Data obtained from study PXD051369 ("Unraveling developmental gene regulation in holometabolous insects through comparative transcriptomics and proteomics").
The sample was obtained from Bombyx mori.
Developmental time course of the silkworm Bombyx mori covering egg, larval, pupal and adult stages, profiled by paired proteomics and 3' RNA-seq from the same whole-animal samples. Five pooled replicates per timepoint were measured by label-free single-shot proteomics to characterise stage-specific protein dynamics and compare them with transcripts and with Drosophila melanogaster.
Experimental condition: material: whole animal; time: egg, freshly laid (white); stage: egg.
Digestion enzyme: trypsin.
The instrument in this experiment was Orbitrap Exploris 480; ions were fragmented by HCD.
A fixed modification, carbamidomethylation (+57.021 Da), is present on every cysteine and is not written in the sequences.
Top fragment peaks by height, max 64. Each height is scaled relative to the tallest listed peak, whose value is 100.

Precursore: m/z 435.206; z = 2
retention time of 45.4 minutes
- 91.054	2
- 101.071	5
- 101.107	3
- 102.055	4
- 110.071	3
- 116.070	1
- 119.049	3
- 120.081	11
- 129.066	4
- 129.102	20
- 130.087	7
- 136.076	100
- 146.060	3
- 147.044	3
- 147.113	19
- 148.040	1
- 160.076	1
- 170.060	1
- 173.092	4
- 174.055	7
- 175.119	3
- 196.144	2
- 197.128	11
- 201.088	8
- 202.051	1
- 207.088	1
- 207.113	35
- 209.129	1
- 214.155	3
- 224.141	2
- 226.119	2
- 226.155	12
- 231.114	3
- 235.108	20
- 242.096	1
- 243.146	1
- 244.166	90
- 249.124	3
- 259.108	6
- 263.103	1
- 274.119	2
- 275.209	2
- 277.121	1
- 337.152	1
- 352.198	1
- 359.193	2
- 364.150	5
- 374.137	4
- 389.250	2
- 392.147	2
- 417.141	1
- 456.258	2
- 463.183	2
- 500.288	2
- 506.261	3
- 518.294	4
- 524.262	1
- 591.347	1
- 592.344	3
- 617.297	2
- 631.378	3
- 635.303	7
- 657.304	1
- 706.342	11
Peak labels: 147.113: y1; 244.166: y2; 359.193: y3; 506.261: y4; 635.303: y5; 706.342: y6; 235.108: b2; 364.150: b3; 129.102: y1-18; 130.087: y1-17; 226.155: y2-18; 617.297: y5-18; 207.113: a2; 173.092: int AE-28; 201.088: int AE; 249.124: int EF-28; 259.108: int EF-18; 263.103: int FD; 277.121: int EF; 374.137: int EFD-18; 392.147: int EFD; 463.183: int AEFD; 101.107: immonium K; 102.055: immonium E; 120.081: immonium F; 136.076: immonium Y
Peptide: YAEFDPK, probability 0.99
Modifications: none; Chemical formula: C41H56N8O13; Bonds covered: 6 of 6; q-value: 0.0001; Observed mass: 868.397 Da